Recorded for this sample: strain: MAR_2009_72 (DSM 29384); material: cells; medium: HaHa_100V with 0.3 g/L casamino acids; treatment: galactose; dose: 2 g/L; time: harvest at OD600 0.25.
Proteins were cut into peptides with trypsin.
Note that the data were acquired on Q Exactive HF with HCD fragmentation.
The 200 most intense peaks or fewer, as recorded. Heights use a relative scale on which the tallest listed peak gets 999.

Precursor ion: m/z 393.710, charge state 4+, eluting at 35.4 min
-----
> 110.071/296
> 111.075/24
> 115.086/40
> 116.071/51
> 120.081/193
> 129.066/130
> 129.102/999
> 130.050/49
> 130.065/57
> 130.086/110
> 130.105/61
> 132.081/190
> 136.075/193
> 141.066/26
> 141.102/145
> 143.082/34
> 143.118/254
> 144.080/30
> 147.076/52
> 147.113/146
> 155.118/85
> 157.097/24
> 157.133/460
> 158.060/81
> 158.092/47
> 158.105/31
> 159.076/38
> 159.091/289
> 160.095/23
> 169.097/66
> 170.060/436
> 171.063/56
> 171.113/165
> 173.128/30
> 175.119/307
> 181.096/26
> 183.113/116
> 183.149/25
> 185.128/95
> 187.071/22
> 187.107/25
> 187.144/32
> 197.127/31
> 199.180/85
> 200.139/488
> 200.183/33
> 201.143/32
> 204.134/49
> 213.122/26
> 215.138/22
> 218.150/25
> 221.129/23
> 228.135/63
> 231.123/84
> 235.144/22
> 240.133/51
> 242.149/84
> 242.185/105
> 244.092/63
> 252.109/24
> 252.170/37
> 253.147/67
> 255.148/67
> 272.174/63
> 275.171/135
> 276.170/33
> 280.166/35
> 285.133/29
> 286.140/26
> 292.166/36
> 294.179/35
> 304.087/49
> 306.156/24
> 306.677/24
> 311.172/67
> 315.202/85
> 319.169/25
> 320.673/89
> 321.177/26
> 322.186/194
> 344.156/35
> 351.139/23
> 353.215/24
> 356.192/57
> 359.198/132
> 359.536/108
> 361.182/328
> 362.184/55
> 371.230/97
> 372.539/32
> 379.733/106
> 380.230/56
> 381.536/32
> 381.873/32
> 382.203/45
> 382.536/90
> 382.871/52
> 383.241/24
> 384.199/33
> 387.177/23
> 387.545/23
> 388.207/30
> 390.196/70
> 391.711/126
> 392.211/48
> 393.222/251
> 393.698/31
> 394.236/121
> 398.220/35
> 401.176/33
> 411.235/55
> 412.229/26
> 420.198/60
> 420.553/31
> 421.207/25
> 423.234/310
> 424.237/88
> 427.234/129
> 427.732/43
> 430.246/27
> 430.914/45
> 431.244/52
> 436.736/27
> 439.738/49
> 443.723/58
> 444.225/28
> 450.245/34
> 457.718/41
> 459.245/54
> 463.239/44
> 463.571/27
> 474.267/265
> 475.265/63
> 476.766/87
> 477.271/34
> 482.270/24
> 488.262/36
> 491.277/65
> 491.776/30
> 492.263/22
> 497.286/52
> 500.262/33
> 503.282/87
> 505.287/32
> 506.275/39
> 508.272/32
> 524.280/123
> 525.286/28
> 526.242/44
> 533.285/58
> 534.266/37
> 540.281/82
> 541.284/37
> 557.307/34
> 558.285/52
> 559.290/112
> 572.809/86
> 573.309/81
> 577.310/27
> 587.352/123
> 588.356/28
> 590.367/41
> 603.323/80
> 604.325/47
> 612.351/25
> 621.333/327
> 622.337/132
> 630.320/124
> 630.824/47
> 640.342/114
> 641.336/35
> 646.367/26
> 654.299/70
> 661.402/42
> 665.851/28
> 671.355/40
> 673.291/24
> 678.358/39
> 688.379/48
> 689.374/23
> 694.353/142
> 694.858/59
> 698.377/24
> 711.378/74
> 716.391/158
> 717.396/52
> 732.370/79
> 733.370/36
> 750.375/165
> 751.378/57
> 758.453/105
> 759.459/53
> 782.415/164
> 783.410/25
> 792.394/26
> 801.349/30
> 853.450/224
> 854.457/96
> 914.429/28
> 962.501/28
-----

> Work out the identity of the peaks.
110.071 = Imm-H, 111.075 = Imm-H iso1, 136.075 = Imm-Y, 157.133 = a2, 158.092 = y1-17, 175.119 = y1, 181.096 = y3^2, 185.128 = b2, 242.149 = b3, 244.092 = GAD internal, 294.179 = y5^2, 344.156 = y3-17, 361.182 = y3, 362.184 = y3 iso1, 382.203 = y9^3, 420.553 = y10^3, 427.234 = y7^2, 427.732 = y7^2 iso1, 463.239 = y12^3, 463.571 = y12^3 iso1, 474.267 = y4, 475.265 = y4 iso1, 482.270 = y8-18^2, 491.277 = y8^2, 491.776 = y8^2 iso1, 572.809 = y9^2, 573.309 = y9^2 iso1, 587.352 = y5, 588.356 = y5 iso1, 630.320 = y10^2, 630.824 = y10^2 iso1, 694.353 = y12^2, 694.858 = y12^2 iso1, 698.377 = y6-18, 716.391 = y6, 717.396 = y6 iso1, 853.450 = y7, 854.457 = y7 iso1

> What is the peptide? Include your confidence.
ALGADYKHELIGER - confident, 99%
Likely also present: WLKEPTTFR, charge 3, m/z 393.22; its peaks: 322.186 = y2, 423.234 = y3, 524.280 = y4, 557.307 = b4, 621.333 = y5, 750.375 = y6